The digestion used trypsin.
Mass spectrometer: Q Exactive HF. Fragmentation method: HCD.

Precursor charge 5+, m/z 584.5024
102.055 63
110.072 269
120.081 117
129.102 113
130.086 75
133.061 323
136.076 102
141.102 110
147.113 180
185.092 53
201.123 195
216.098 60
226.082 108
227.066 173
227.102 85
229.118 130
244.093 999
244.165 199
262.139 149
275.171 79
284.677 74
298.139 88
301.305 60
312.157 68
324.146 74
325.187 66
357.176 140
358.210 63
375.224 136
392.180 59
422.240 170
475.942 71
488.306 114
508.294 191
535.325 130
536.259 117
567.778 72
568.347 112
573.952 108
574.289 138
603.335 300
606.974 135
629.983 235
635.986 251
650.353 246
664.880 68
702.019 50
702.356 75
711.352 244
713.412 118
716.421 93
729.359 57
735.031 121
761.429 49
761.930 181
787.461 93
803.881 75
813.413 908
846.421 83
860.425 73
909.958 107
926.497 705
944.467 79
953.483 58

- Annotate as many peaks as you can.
    147.113 y1
  262.139 y2
  375.224 y3
  488.306 y4
  603.335 y5
  716.421 y6
  787.461 y7
  846.421 b6
  803.881 b12 2+
  536.259 b12 3+
  860.425 b13 2+
  573.952 b13 3+
  909.958 b14 2+
  606.974 b14 3+
  953.483 b15 2+
  635.986 b15 3+
  711.352 b17 3+
  735.031 b18 3+
  129.102 y1-H2O
  130.086 y1-NH3
  944.467 b15-H2O 2+
  298.139 int. PEA
  102.055 immonium E
  110.072 immonium H
  120.081 immonium F
  574.289 b13 3+ 13C

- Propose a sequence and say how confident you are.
  RWENFIHSENRHLVSPEALDLLDK (prob. 99%)
Probably co-isolated: DQIYDIFQK/2 at m/z 585.29, with b2 244.093, y2 275.171, b3 357.176, y3 422.240, y4 535.325, y5 650.353, y6 813.413, y7 926.497